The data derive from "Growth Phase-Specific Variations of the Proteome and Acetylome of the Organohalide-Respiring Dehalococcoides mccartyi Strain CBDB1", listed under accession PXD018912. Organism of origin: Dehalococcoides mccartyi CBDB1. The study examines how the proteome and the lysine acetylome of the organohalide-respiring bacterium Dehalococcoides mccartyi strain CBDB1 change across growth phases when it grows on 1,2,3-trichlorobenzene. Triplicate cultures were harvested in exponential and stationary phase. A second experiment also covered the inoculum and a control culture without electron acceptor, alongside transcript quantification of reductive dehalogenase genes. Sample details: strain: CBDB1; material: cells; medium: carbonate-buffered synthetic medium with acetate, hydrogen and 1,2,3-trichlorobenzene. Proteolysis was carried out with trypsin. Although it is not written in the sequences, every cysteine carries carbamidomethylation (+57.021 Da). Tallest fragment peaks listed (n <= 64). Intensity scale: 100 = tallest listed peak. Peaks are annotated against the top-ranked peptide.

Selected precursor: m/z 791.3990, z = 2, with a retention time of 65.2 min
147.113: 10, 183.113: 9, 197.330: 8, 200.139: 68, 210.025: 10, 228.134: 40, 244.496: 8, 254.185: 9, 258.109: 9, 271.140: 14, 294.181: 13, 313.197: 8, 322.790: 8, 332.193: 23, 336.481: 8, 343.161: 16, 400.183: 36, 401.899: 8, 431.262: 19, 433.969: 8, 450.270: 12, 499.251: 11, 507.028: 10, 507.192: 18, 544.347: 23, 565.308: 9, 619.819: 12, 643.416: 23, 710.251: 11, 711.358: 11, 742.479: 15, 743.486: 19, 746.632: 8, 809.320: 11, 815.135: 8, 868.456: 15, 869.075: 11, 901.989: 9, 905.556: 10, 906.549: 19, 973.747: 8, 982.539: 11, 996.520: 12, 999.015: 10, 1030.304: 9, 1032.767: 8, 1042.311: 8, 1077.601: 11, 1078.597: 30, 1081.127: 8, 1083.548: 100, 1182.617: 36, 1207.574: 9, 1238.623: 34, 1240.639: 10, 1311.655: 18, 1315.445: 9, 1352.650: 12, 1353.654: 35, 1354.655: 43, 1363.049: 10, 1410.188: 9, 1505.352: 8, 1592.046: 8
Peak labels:
m/z 147.113: y1 +K
m/z 294.181: y2 +F
m/z 450.270: y4 +GV
m/z 868.456: y7 +TW(diox)V
m/z 996.520: y8 +Q
m/z 1083.548: y9 +S
m/z 1182.617: y10 +V
m/z 1311.655: y11 +E
m/z 271.140: b3 +AAQ
m/z 400.183: b4 +E
m/z 499.251: b5 +V
m/z 711.358: y12-H2O++
Best match: AAQEVSQTW(diox)VGVFK
P(correct): 85%
Next best: -
Mods: dioxidation on W9; Molecular formula: C71H108N18O23; Calculated monoisotopic mass: 1580.7835 Da; Share of listed intensity explained: 27%; Bonds covered: 8 of 13; From protein: Conserved domain protein (cbdbA1024, A0A916KMN4); Location: 299-312; Neutral mass: 1580.783 Da